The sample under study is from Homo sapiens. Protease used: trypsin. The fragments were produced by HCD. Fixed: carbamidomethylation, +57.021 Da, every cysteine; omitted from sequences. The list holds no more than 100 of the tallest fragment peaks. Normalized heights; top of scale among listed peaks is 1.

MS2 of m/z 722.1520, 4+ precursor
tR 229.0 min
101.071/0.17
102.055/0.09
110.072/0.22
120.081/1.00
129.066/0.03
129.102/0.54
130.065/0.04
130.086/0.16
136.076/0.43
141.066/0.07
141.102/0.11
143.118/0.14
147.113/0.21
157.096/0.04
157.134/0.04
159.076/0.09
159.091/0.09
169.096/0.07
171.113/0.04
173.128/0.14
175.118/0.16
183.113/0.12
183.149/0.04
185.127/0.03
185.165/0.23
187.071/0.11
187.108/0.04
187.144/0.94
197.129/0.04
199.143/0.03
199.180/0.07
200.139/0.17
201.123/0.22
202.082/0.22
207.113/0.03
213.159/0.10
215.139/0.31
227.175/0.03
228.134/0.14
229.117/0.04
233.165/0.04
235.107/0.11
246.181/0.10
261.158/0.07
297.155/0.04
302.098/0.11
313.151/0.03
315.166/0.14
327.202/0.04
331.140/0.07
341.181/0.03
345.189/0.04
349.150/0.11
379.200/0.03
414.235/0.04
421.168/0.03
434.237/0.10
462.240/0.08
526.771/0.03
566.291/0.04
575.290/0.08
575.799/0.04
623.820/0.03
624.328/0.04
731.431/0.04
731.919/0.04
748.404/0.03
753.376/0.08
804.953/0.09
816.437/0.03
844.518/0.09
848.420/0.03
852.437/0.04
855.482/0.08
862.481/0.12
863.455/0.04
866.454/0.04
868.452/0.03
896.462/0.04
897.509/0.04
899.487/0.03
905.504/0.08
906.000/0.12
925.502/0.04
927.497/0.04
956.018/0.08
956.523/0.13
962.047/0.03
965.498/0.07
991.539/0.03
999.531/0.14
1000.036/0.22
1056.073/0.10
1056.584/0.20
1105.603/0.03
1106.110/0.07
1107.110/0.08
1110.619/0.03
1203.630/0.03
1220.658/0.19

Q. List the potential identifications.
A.
#1 TLFSNIVLSGGSTLFKGFGDRLLSEVK (99%)

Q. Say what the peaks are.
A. 147.11 (y1+), 246.18 (y2+), 844.52 (y7+), 1220.66 (y11+), 748.40 (y13++), 804.95 (y14++), 855.48 (y15++), 927.50 (y17++), 956.02 (y18++), 999.53 (y19++), 1056.07 (y20++), 1105.60 (y21++), 215.14 (b2+), 129.10 (y1-H2O+), 130.09 (y1-NH3+), 1203.63 (y11-NH3+), 197.13 (b2-H2O+), 187.14 (a2+), 202.08 (int SGG), 297.16 (int SNI-H2O), 315.17 (int SNI), 327.20 (int NIV), 331.14 (int FSN-H2O), 349.15 (int FSN), 414.24 (int SNIV), 102.06 (immonium E), 120.08 (immonium F), 956.52 (y18++ iso1), 1000.04 (y19++ iso1), 1106.11 (y21++ iso1)

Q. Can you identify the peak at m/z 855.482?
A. m/z 855.482 = y15++; the last 15 residues (TLFKGFGDRLLSEVK), charge 2+.

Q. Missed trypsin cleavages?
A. The enzyme failed to cut after K16 and R21, giving a count of 2.

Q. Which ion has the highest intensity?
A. The signal at m/z 120.081 is annotated immonium F: the immonium ion of phenylalanine.

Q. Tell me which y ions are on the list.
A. y1, y2, y7, y11, y13, y14, y15, y17, y18, y19, y20 and y21.